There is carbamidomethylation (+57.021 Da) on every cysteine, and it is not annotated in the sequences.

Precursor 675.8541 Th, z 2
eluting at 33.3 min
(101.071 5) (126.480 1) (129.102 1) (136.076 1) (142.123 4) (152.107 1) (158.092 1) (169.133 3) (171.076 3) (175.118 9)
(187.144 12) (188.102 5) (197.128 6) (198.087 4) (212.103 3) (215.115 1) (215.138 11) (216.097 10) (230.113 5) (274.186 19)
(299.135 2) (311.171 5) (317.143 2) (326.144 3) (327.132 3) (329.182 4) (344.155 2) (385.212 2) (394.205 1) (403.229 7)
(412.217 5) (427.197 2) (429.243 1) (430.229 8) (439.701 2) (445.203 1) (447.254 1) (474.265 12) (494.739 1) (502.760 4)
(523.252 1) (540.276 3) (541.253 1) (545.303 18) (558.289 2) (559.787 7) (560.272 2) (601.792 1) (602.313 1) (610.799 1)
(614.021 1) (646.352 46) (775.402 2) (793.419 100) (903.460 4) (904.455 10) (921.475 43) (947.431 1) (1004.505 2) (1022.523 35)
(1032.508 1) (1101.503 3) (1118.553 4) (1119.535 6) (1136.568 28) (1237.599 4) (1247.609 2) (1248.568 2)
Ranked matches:
1. LTNTQFTAAEVR (0.99)
Matched intensity: 90%
Bonds covered: 10 of 11
From protein: Amidohydrolase-related domain-containing protein (SMACR_05045, A0A8S8ZWY0)
Assignments: 793.419: y7, 646.352: y6, 921.475: y8, 1022.523: y9, 1136.568: y10, 274.186: y2, 545.303: y5, 474.265: y4, 187.144: a2, 215.138: b2, 216.097: int(TN), 904.455: y8-NH3, 175.118: y1, 430.229: b4, 403.229: y3, 559.787: y10-H2O++, 1119.535: y10-NH3, 197.128: b2-H2O, 188.102: int(TN-CO), 311.171: b3-H2O, 230.113: int(TQ), 412.217: b4-H2O, 101.071: imm(Q), 502.760: y9-H2O++, 903.460: y8-H2O, 1118.553: y10-H2O, 198.087: int(TN-H2O), 329.182: b3, 540.276: b5-H2O, 212.103: int(TQ-H2O), 326.144: int(NTQ-H2O), 1004.505: y9-H2O, 344.155: int(NTQ), 317.143: int(TNT), 558.289: b5, 775.402: y7-H2O, 299.135: int(TNT-H2O), 560.272: y10-NH3++, 158.092: y1-NH3, 445.203: int(TNTQ), 610.799: y11-NH3++

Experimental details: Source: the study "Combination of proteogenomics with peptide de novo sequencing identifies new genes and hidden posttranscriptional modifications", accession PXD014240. Origin (species): Sordaria macrospora. Conditions of this sample: strain: R19027 (wild type); genotype: wild type; genome: PRJNA391581; material: mycelium; time: 7 days; medium: BMM liquid medium; method: trypsin digestion, pH 8. Digestion was done with trypsin.